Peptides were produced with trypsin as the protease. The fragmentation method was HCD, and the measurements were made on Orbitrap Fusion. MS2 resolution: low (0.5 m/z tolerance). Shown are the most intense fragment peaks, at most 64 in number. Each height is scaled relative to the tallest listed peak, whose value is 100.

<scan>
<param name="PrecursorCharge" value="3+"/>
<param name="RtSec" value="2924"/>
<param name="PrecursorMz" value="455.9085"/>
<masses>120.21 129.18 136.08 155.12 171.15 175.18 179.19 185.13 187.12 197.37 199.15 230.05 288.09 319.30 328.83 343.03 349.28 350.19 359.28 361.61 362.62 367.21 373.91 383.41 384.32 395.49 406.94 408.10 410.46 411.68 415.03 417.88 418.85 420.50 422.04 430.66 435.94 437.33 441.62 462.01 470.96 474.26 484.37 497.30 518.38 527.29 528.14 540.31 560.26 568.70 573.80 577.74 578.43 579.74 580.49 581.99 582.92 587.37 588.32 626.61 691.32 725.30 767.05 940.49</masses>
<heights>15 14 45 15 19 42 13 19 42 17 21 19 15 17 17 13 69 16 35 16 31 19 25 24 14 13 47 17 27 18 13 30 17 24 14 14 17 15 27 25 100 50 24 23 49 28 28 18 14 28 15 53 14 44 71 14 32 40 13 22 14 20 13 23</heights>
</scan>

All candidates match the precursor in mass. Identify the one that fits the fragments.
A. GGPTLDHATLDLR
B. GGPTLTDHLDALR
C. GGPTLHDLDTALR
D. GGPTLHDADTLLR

It's B: GGPTLTDHLDALR. Matched b and y ions stand at 7 for A, 12 for B, 8 for C and 7 for D.

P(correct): 99%
Matched peaks: 175.18 [y1]; 288.09 [y2]; 359.28 [y3]; 362.62 [y6 2+]; 417.88 [y11 3+]; 420.50 [y7 2+]; 470.96 [y8 2+]; 474.26 [y4]; 527.29 [b6 or y9 2+]; 577.74 [y10 2+]; 587.37 [y5]; 588.32 [y5 iso1]; 626.61 [y11 2+]; 940.49 [y8]